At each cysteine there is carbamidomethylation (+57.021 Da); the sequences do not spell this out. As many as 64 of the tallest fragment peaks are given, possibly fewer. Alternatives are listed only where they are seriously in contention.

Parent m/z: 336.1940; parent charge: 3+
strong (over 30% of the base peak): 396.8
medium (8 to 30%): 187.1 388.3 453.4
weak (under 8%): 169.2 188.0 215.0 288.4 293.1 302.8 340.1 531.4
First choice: TINFDKLR (99%)
Chemical formula: C45H75N13O13; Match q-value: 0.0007; Precursor neutral mass: 1005.560 Da; Stretches of unproven order: N3-F4, D5-R8
Marked peaks: {"187.1": "a2", "215.0": "b2", "396.8": "y6^2+", "453.4": "y7^2+", "531.4": "y4"}

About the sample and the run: Sample source (organism): Gallus gallus. Sample details: strain: Lohmann Tradition laying hens; material: egg vitelline membrane; time: 28 days storage; treatment: storage at 20 °C. The proteins underwent trypsin digestion. Measured on LTQ Orbitrap Velos. Low-resolution MS/MS; allow 0.5 m/z on fragment masses.